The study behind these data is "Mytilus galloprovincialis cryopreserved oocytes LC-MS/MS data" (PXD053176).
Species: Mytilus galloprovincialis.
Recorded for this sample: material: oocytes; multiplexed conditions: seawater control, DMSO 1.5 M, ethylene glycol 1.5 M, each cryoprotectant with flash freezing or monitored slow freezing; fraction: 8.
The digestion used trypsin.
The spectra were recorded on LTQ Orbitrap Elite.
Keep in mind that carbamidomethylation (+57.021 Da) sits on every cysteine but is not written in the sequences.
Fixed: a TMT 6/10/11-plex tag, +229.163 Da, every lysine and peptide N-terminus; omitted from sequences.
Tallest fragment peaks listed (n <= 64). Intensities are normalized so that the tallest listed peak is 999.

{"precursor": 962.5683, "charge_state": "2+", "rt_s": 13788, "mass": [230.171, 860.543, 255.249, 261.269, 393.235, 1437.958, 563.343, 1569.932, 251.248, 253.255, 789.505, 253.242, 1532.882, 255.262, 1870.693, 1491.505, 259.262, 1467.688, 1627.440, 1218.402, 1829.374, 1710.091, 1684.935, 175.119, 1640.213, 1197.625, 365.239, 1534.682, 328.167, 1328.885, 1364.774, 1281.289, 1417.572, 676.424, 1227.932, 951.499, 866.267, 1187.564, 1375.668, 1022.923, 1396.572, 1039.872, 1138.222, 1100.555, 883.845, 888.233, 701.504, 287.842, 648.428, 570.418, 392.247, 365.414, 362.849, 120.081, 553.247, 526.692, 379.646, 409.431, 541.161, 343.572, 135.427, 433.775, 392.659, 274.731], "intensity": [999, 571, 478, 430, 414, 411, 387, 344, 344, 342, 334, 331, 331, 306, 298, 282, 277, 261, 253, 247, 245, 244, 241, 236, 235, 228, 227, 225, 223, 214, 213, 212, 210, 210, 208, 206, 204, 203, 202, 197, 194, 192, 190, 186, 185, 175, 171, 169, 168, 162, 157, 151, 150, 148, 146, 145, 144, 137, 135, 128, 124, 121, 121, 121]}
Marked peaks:
y1 +R: 175.12
y8: 951.50
b1 +Y: 393.24
b3 +LG: 563.34
b4 +L: 676.42
b5 +L: 789.51
b6 +A: 860.54
a1: 365.24
a4: 648.43
imm(F): 120.08
tag ion: 230.17
Sequences that fit:
  YLGLLAIPTFLFGNR: high, 99%
PTMs: only the fixed ones | Formula: C91[13C]4H147N20[15N]O21 | Calculated mass: 1923.1185 Da | Explained intensity: 25% | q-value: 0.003 | Precursor neutral mass: 1923.122 Da | Order not fixed by the main ion series: L2-G3, P8-N14